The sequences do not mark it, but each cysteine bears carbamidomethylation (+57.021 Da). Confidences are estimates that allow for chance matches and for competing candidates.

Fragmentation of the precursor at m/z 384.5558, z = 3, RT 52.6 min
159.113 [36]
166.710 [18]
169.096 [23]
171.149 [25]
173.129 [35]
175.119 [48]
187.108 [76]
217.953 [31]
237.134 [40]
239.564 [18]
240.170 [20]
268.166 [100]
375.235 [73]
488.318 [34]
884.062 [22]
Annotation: 175.119 is y1, 375.235 is y3, 488.318 is y4, 237.134 is b2
Peptide call: VHLDQALSLR (good, 90%)
Modifications: none
Elemental formula: C50H86N16O15
Share of listed intensity explained: 33%
Cleavages seen: 4 of 9
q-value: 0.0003
Protein match: Chromosome partition protein (mukB, B4ET39)
Species: Proteus mirabilis
Observed mass: 1150.646 Da

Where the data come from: Species in the dataset: Candida albicans and Proteus mirabilis HI4320. Recorded for this sample: strain: HI4320; medium: KBM cell culture medium; treatment: none (unconditioned medium); time: 5 h. The proteins were cleaved with trypsin. Analysis was carried out on Q Exactive HF.